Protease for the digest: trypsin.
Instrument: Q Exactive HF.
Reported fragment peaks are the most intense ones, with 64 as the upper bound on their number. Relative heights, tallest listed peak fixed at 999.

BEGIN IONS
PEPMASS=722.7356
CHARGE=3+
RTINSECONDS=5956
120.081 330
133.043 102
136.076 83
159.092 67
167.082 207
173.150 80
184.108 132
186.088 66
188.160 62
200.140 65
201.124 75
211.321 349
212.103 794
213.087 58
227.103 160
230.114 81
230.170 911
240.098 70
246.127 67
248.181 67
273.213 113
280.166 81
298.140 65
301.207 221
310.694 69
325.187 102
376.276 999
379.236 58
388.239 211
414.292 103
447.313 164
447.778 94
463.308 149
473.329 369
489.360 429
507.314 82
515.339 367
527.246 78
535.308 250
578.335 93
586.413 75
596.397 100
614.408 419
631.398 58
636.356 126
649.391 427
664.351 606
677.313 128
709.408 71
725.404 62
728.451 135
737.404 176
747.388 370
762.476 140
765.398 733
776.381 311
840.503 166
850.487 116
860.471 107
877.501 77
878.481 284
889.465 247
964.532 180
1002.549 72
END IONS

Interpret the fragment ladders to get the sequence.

The precursor ion (m/z 722.7356, charge 3+) has a neutral mass of 2165.185 Da.

y ions read from the C-terminal end; the starting point is water plus a proton (19.018):
y1 376.276: +357.258 = K(+229.16)
y2 489.360: +113.084 = L/I
y3 649.391: +160.031 = C(+57.02)
y4 762.476: +113.085 = L/I
y5 877.501: +115.025 = D
y6 964.532: +87.031 = S
Delta (MH+ - last y): 1201.66 = a gap, left open

b ladder (N-terminus first), start = proton (1.007):
b1 301.207: +300.200 = A with the terminal +229.16
b2 388.239: +87.032 = S
b3 535.308: +147.069 = F
b4 664.351: +129.043 = E
b5 765.398: +101.047 = T
b6 878.481: +113.083 = L/I

Across the two ladders, b 878.481 to the complement of y 964.532: 324.19 = a gap, left open

Combined: [TMT6plex]-ASFETL(324.19 Da)SDLC[Carbamidomethyl]LK[TMT6plex]. These steps give only the mass of each gap. Read L as L or I.

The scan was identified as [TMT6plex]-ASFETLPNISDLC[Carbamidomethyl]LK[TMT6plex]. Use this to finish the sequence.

324.19 = PNI (calculated 324.180)
Calculated mass 2165.181 Da; observed 2165.185 Da.

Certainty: almost certain, 99%
Fragment annotation:
- y1+, 376.276
- y2+, 489.360
- y3+, 649.391
- y4+, 762.476
- y5+, 877.501
- y6+, 964.532
- b1+, 301.207
- b2+, 388.239
- b3+, 535.308
- b4+, 664.351
- b5+, 765.398
- b6+, 878.481
- b5-H2O+, 747.388
- b6-H2O+, 860.471
- a1+, 273.213
- a3+, 507.314
- a4+, 636.356
- a5+, 737.404
- a6+, 850.487
- int PN-CO, 184.108
- int IS, 201.124
- int PN, 212.103
- int LPN, 325.187
- int PNISD, 527.246
- F immonium, 120.081
- C(cam) immonium, 133.043
- whole tag, 230.170